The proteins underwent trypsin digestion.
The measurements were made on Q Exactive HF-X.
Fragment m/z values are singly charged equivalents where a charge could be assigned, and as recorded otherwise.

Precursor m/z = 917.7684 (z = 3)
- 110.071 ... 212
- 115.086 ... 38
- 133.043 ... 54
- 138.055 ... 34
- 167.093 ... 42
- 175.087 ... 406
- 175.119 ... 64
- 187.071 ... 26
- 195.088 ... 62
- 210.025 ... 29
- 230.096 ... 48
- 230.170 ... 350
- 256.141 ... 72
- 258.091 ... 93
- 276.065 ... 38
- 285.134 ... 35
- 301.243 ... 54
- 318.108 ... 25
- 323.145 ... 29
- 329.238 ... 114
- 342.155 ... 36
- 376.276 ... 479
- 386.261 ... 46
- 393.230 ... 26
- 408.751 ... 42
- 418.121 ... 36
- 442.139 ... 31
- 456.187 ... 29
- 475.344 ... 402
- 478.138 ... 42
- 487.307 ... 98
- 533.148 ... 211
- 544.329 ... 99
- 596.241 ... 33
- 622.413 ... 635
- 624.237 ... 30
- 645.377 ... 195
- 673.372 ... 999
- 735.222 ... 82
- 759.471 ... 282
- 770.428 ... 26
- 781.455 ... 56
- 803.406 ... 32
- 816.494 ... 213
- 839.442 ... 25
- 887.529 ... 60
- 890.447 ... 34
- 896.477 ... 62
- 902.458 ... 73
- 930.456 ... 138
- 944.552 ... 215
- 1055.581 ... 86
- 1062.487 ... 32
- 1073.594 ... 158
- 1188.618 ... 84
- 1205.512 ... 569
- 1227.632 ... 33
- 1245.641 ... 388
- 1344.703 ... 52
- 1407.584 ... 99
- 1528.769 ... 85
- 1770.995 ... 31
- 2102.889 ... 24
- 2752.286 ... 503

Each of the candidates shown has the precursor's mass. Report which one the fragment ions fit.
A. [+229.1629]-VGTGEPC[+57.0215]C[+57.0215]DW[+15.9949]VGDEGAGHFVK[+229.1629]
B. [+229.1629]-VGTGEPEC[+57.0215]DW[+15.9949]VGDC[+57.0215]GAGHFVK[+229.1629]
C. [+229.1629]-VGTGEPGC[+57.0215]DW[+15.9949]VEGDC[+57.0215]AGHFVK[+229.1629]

The answer is [+229.1629]-VGTGEPC[+57.0215]C[+57.0215]DW[+15.9949]VGDEGAGHFVK[+229.1629], option A.

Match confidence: 90%
Fragment assignments: 110.07 [immonium H]; 133.04 [immonium C(cam)]; 167.09 [internal GH-CO]; 187.07 [internal GE]; 195.09 [internal GH]; 230.10 [internal PC[+57.0215]-CO]; 230.17 [whole tag]; 258.09 [internal PC[+57.0215]]; 276.07 [internal C[+57.0215]D]; 285.13 [internal HF]; 301.24 [a1]; 318.11 [internal DW[+15.9949]]; 323.15 [internal GAGH]; 329.24 [b1]; 342.16 [internal GHF]; 376.28 [y1]; 386.26 [b2]; 408.75 [y5^2]; 418.12 [internal PC[+57.0215]C[+57.0215]]; 475.34 [y2]; 478.14 [internal C[+57.0215]DW[+15.9949]]; 487.31 [b3]; 533.15 [internal PC[+57.0215]C[+57.0215]D]; 544.33 [b4]; 622.41 [y3]; 645.38 [a5]; 673.37 [b5]; 735.22 [internal PC[+57.0215]C[+57.0215]DW[+15.9949]]; 759.47 [y4]; 770.43 [b6]; 816.49 [y5]; 887.53 [y6]; 902.46 [a7]; 930.46 [b7]; 944.55 [y7]; 1055.58 [y8-H2O]; 1073.59 [y8]; 1188.62 [y9]; 1205.51 [b9]; 1227.63 [y10-H2O]; 1245.64 [y10]; 1344.70 [y11]; 1407.58 [b10]; 1528.77 [y12-H2O]